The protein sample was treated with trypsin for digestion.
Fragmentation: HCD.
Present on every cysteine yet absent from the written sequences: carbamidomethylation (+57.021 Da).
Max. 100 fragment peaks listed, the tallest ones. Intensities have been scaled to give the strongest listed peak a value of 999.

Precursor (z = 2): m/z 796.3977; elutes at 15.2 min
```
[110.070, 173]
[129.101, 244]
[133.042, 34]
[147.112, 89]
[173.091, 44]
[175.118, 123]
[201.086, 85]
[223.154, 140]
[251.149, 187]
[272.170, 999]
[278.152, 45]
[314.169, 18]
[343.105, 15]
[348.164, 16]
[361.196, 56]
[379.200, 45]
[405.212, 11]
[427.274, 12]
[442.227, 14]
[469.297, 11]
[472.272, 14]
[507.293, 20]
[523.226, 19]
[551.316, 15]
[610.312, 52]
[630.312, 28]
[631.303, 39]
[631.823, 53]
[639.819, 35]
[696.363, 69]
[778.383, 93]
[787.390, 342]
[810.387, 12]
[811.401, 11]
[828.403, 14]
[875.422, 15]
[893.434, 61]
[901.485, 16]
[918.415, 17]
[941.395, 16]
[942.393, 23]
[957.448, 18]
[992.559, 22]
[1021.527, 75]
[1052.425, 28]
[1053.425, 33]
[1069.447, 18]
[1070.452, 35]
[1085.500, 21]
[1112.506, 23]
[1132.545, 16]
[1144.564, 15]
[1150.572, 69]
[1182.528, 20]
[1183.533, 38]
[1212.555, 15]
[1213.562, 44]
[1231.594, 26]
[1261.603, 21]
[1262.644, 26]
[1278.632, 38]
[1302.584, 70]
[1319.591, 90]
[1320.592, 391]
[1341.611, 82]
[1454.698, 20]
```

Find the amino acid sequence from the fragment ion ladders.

Since the precursor at m/z 796.3977 has charge 2+, its neutral mass is 1590.781 Da.

y series, read from the C-terminus, beginning at water plus a proton (19.018):
y1 147.112: +128.094 = K
y2 278.152: +131.040 = M
y3 379.200: +101.048 = T
y4 507.293: +128.093 = K
y(n) 893.434: +386.141 = a gap (residues unknown)
y(n) 1021.527: +128.093 = K
y(n) 1150.572: +129.045 = E
y(n) 1278.632: +128.060 = Q
Mass difference, last y ion to MH+: 313.16 = a gap (residues unknown)

b ions in order from the N-terminus, measured from a proton (1.007):
b2 201.086: +200.079 = a gap consistent with A + E
b3 314.169: +113.083 = L/I
b4 442.227: +128.058 = Q
b(n) 828.403: +386.176 = a gap (residues unknown)
b(n) 957.448: +129.045 = E
b(n) 1085.500: +128.052 = Q

Between the cleavages of b 828.403 and y 893.434, by the precursor mass: 129.04 = E

Sequence with mass gaps: [200.079 Da]LQEKEEQKTMK. Any L could be I.

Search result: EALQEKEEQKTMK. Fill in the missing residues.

200.079 = EA (calculated 200.080)
Total: 1590.792 Da calculated, 1590.781 Da from the precursor.

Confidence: 0.99
Peak labels: 129.10 [y1-H2O], 147.11 [y1], 173.09 [a2], 201.09 [b2], 278.15 [y2], 314.17 [b3], 379.20 [y3], 442.23 [b4], 507.29 [y4], 631.30 [y10-NH3++], 639.82 [y10++], 696.36 [y11++], 787.39 [parent-H2O++], 810.39 [b7-H2O], 828.40 [b7], 875.42 [y7-H2O], 893.43 [y7], 957.45 [b8], 1021.53 [y8], 1085.50 [b9], 1150.57 [y9], 1261.60 [y10-NH3], 1278.63 [y10]